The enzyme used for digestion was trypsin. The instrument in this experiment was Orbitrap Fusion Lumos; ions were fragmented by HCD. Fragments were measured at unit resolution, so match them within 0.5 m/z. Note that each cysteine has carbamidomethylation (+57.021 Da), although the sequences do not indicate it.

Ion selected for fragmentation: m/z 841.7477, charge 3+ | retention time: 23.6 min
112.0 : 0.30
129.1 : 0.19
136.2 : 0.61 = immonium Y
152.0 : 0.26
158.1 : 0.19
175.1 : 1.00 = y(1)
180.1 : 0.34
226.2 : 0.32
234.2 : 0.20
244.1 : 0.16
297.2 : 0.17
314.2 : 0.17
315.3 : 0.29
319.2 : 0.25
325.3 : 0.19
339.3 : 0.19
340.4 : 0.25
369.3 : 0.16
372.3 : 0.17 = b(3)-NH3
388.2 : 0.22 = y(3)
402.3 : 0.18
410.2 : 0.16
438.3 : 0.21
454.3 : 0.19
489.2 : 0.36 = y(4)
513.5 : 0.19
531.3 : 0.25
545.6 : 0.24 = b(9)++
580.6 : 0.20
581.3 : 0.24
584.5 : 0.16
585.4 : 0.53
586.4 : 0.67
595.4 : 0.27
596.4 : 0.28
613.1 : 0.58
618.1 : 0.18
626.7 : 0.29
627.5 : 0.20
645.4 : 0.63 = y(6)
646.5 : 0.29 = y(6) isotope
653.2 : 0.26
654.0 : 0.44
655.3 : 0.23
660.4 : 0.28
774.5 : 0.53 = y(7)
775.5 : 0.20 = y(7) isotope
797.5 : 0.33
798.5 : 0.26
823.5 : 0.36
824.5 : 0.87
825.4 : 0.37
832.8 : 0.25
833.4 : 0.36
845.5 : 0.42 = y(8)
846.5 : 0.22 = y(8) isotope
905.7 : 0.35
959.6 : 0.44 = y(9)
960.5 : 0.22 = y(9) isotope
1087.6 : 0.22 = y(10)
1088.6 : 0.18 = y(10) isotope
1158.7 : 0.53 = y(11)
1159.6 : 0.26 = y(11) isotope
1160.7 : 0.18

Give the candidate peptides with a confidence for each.
LM(+15.99)KEDRDANYIAQNAEGVTVNR (99%)

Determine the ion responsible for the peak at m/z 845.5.
The identity of the m/z 845.5 peak is y(8): the last 8 residues (AEGVTVNR), charge 1+.

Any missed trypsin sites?
The count is 2, after K3 and R6.

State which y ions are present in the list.
y1, y3, y4, y6, y7, y8, y9, y10 and y11.

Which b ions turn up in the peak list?
b9.